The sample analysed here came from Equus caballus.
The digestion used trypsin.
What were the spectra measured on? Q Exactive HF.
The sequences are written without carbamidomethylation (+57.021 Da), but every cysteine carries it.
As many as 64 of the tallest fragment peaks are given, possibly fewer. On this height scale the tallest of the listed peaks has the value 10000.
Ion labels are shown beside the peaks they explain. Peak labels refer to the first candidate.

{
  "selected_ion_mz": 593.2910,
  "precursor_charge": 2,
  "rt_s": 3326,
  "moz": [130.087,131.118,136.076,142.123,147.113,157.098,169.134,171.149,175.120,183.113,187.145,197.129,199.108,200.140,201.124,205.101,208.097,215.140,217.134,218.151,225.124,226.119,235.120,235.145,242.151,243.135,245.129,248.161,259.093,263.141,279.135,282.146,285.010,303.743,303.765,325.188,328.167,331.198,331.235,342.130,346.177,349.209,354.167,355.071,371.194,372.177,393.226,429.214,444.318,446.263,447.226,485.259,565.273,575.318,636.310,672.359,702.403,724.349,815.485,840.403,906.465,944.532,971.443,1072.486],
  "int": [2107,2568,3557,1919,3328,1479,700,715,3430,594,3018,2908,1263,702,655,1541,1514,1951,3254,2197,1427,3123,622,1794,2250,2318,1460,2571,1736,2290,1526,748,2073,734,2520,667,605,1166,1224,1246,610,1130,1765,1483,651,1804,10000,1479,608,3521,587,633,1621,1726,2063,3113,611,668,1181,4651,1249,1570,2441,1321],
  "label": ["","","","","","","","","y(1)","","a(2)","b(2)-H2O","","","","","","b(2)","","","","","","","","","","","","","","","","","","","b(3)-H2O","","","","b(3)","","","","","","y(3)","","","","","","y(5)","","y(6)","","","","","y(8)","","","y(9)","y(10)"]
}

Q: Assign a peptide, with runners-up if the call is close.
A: ITMGFAGN[+0.9840]FAR
Match confidence: 98%

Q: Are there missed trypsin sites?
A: Missed sites: 0.

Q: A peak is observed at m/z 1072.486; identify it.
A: The peak at m/z 1072.486 is the ion y(10), which here means the last 10 residues (TMGFAGNFAR), charge 1+.